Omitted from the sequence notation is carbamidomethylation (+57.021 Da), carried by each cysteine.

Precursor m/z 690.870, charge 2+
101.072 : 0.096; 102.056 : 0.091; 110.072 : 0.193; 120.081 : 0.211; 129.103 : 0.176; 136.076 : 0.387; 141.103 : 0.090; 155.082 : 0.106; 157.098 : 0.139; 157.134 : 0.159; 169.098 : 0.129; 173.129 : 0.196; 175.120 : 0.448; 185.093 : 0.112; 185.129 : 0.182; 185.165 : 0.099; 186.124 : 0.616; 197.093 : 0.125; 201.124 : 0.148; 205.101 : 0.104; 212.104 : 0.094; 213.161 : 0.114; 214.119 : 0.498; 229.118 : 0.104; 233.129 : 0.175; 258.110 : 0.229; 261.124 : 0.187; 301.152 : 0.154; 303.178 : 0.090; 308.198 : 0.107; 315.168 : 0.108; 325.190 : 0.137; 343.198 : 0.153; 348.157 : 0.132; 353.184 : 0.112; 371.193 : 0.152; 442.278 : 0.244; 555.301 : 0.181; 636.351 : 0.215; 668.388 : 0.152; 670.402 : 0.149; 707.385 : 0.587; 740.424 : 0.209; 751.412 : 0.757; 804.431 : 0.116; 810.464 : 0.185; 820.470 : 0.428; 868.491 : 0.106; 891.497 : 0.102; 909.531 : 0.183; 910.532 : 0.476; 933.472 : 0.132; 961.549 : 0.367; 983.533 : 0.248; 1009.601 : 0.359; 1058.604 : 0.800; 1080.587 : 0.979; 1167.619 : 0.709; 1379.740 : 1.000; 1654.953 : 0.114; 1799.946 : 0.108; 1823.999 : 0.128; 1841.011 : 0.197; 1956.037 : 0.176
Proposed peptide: NVSPYIAYNIAR
Confidence: 99%
Intensity explained: 35%; Cleavages seen: 7 of 11; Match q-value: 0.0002; Protein: Linear gramicidin synthase subunit D (lgrD5, A0ABY3YZT7); Position in protein: 209-220; Species: Streptomyces rimosus; Precursor neutral mass: 1379.725 Da
Interpreted peaks:
136.076  imm Y
175.120  y1
186.124  a2
197.093  b2-NH3
214.119  b2
301.152  b3
348.157  SPY internal
636.351  y5
707.385  y6
820.470  y7
983.533  y8
1080.587  y9
1167.619  y10

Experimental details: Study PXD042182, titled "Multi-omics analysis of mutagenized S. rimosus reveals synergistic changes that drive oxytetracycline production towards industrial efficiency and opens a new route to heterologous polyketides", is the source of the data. Sample: Streptomyces rimosus subsp. rimosus. Experimental condition: material: cells. Protein cleavage by trypsin. For these measurements the instrument was Q Exactive HF. Processing: isotope clusters collapsed and converted to charge 1; other peaks left as measured.